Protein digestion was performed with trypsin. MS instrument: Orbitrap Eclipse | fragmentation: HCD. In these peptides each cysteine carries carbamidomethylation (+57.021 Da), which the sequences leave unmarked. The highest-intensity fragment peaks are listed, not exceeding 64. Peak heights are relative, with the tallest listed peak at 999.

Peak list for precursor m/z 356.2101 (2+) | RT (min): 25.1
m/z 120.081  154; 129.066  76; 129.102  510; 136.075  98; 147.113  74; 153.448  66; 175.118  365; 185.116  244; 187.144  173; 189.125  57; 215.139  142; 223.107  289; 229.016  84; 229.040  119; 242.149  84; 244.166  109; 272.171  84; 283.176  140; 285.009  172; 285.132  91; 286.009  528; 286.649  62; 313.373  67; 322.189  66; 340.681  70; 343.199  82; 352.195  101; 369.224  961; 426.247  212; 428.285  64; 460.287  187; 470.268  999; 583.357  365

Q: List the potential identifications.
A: GAITPPR (99%)

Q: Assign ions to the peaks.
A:
  129.066 b2
  175.118 y1
  187.144 internal IT-28
  215.139 internal IT
  242.149 b3
  272.171 y2
  283.176 y5-18^2
  343.199 b4
  352.195 y3-17
  369.224 y3
  470.268 y4
  583.357 y5

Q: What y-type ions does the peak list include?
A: y1, y2, y3, y4 and y5.